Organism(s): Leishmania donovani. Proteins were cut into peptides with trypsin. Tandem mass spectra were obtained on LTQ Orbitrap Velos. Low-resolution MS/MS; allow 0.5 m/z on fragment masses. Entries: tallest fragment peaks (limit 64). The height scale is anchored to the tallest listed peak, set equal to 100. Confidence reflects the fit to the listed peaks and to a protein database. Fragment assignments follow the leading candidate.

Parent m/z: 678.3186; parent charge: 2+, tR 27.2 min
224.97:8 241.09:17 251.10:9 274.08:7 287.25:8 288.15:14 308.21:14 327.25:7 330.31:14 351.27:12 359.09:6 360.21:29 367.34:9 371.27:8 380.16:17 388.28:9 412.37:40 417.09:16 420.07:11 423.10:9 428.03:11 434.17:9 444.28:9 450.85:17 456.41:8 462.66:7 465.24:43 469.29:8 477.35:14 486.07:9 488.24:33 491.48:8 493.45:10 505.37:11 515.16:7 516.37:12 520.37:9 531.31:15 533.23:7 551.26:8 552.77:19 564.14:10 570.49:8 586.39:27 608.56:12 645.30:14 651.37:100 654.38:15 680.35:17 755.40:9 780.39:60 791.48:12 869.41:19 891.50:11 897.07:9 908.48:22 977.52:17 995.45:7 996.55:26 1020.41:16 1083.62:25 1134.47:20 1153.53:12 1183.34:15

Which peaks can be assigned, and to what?
y3 +GQR at 360.21; y4 +Q at 488.24; y5 +Y at 651.37; y6 +E at 780.39; y7 +Q at 908.48; y8 +S at 995.45; b3 +SVS at 274.08; b9 at 996.55; y8-18 at 977.52; a11 at 1153.53

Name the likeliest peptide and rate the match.
SVSSSQEYQGQR
Chance of being right: 99%

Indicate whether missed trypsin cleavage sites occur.
Count: 0.

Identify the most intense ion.
Ion y5 is the peak at m/z 651.37: the last 5 residues (YQGQR), charge 1+.